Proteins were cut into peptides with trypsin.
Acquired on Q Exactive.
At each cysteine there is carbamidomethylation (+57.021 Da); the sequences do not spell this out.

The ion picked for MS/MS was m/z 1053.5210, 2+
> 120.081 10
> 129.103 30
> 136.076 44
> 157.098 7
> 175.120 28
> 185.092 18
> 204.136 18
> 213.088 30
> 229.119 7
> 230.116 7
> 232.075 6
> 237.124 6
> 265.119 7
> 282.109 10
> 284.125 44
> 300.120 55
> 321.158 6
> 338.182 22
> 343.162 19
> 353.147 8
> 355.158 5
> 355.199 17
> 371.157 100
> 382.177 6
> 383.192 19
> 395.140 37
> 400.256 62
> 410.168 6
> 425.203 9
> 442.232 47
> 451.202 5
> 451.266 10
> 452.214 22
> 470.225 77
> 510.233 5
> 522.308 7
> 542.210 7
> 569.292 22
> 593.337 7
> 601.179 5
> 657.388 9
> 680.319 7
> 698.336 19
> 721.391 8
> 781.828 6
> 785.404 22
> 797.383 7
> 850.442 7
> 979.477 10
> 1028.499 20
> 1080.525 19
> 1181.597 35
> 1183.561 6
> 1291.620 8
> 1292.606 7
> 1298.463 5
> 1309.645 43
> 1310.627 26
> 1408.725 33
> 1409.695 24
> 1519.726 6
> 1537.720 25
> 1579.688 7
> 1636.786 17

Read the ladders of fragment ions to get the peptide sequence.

The precursor's neutral mass is 2105.027 Da, given m/z 1053.5210 and charge 2+.

y ladder (C-terminus first), start = water + proton (19.018):
y1 175.120: +156.102 = R
y2 338.182: +163.062 = Y
y3 451.266: +113.084 = L/I
y4 522.308: +71.042 = A
y5 593.337: +71.029 = A
y6 721.391: +128.054 = Q
y7 850.442: +129.051 = E
y8 979.477: +129.035 = E
y9 1080.525: +101.048 = T
y11 1309.645: +229.120 = tentatively Q + T, order unknown
y12 1408.725: +99.080 = V
Going from the last y ion to the whole peptide (MH+): 697.31 = an unassigned stretch

From a start of one proton (1.007), the b ions read from the N-terminal end:
b2 185.092: +184.085 = tentatively P + S, order unknown
b3 300.120: +115.028 = D
b4 371.157: +71.037 = A
b5 470.225: +99.068 = V
b6 569.292: +99.067 = V
b7 698.336: +129.044 = E

These singly charged ions give only part of the sequence: (184.085 Da)DAVVEV(229.120 Da)TEEQAALYR. L is written for L/I.

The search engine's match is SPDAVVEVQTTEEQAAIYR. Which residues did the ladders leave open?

The gap of 184.085 is SP, calculated 184.085.
The gap of 229.120 is QT, calculated 229.106.
The whole peptide comes to 2105.028 Da, against 2105.027 measured.

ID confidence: 99%
Peaks accounted for: 175.12: y1+, 338.18: y2+, 451.27: y3+, 522.31: y4+, 593.34: y5+, 721.39: y6+, 850.44: y7+, 979.48: y8+, 1080.53: y9+, 1181.60: y10+, 1309.65: y11+, 1408.73: y12+, 1537.72: y13+, 1636.79: y14+, 185.09: b2+, 300.12: b3+, 371.16: b4+, 470.23: b5+, 569.29: b6+, 698.34: b7+, 321.16: y2-NH3+, 1291.62: y11-H2O+, 1292.61: y11-NH3+, 1519.73: y13-H2O+, 282.11: b3-H2O+, 353.15: b4-H2O+, 452.21: b5-H2O+, 680.32: b7-H2O+, 157.10: a2+, 343.16: a4+, 442.23: a5+, 213.09: internal PD, 229.12: internal VE, 284.13: internal PDA, 383.19: internal PDAV, 136.08: Y immonium